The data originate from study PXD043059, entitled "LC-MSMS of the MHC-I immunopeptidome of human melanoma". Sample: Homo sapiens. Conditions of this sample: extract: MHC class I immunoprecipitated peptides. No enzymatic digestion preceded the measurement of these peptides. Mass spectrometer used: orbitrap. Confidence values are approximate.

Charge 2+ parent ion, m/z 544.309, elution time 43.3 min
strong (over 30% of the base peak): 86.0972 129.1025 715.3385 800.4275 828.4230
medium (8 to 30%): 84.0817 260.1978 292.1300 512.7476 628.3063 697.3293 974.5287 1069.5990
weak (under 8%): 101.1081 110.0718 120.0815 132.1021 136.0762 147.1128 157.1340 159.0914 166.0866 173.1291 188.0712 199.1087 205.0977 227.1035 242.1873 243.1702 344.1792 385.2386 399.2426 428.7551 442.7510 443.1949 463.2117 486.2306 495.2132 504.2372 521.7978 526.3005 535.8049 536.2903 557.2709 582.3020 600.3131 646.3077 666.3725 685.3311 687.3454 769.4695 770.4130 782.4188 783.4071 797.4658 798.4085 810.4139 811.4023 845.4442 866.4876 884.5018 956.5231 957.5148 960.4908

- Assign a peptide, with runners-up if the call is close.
  REAEAASIKI - 0.99

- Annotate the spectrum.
  828.4230 = b8, 800.4275 = a8, 715.3385 = b7, 86.0972 = Imm-L/I, 260.1978 = y2, 84.0817 = Imm-K-NH3, 697.3293 = b7-H2O, 628.3063 = b6, 687.3454 = a7, 956.5231 = b9, 810.4139 = b8-H2O, 242.1873 = y2-H2O, 243.1702 = y2-NH3, 557.2709 = b5, 486.2306 = b4, 811.4023 = b8-NH3, 600.3131 = a6, 101.1081 = Imm-K, 132.1021 = y1

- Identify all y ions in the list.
  y1 and y2.

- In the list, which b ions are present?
  b4, b5, b6, b7, b8 and b9.

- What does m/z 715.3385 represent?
  At m/z 715.3385 the ion is b7, which denotes the first 7 residues (REAEAAS), charge 1+.

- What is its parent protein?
  Vinculin (VCL, P18206), residues 1107 to 1116.